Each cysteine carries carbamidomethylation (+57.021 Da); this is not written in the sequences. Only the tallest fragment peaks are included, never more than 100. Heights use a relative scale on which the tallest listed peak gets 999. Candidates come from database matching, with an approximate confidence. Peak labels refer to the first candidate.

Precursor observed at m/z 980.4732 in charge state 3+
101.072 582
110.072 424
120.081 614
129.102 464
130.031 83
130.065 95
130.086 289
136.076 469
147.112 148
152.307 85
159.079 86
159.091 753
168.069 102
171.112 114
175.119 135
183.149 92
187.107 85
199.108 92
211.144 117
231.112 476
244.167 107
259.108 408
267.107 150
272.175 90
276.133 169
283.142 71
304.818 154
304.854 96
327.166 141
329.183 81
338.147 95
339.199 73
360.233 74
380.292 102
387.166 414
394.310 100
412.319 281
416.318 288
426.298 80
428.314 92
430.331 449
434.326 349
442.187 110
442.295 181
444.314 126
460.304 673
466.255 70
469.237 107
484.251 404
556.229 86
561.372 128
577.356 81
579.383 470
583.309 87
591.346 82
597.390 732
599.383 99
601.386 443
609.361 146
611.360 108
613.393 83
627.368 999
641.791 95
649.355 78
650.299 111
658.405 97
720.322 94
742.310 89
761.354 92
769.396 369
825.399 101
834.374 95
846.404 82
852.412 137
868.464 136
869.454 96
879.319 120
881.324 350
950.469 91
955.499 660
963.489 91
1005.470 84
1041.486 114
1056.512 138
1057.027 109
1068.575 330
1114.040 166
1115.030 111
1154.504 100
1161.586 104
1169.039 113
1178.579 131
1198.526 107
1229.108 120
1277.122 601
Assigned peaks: 147.112 is y1+ +K, 484.251 is y4+ +HEA, 583.309 is y5+ +V, 769.396 is y6+ +W, 868.464 is y7+ +V, 955.499 is y8+ +S, 1068.575 is y9+ +L, 1056.512 is y17++, 1114.040 is y18++ +D, 1277.122 is y21++ +PTQ, 259.108 is b2+ +(pyro)-QF, 387.166 is b3+ +Q, 129.102 is y1-H2O+, 130.086 is y1-NH3+, 329.183 is y3-H2O+, 834.374 is b14-H2O++, 231.112 is a2+, 327.166 is QPT internal, 338.147 is HEA internal, 101.072 is immonium Q, 110.072 is immonium H, 120.081 is immonium F, 159.091 is immonium W
Best match: (pyro)-QFQPTQDNVEREETWLSVWVHEAK
Confidence: probable
Monoisotopic mass: 2938.3886 Da
Cleavages seen: 11 of 23
Protein match: RAS protein activator like-3 (RASAL3, Q86YV0)
Taxon: Homo sapiens
Order not fixed by the main ion series: Q1-F2, P4-Q6, N8-W15, H21-A23

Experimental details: The sample is from Homo sapiens. Conditions of this sample: material: liver tissue; method: LC-MS/MS, Q Exactive HF. Proteins were digested with trypsin. Fragmentation was done with HCD.